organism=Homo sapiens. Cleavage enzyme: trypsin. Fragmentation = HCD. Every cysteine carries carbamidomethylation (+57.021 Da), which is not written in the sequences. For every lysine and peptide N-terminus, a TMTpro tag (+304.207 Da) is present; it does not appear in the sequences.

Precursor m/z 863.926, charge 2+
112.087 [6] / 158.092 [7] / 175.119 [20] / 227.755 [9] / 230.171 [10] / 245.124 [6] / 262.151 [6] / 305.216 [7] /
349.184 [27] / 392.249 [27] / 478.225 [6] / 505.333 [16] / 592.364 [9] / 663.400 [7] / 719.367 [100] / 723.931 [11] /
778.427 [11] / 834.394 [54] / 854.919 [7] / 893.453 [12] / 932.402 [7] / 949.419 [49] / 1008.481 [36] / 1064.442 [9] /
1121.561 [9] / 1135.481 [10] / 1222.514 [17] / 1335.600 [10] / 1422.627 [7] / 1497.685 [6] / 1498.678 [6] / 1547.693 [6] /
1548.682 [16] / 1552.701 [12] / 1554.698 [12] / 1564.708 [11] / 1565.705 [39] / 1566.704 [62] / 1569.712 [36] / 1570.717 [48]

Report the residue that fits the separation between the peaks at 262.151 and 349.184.
Measured gap 87.033 versus residue mass 87.032: a match to serine (S).

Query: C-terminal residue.
R = arginine.

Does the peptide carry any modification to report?
No, nothing to report.

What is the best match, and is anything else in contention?
SISADDDLQESSR
Confidence: very strong, 99%
Alternatives: none

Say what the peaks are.
175.119 -> y1, 262.151 -> y2, 349.184 -> y3, 478.225 -> y4, 719.367 -> y6, 834.394 -> y7, 949.419 -> y8, 1064.442 -> y9, 1135.481 -> y10, 1222.514 -> y11, 1335.600 -> y12, 392.249 -> b1, 505.333 -> b2, 592.364 -> b3, 663.400 -> b4, 778.427 -> b5, 893.453 -> b6, 1008.481 -> b7, 1121.561 -> b8, 158.092 -> y1-17, 245.124 -> y2-17, 932.402 -> y8-17, 854.919 -> prec-18^2+, 112.087 -> immonium R-17, 305.216 -> tag ion

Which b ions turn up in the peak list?
b1, b2, b3, b4, b5, b6, b7 and b8.

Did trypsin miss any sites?
No.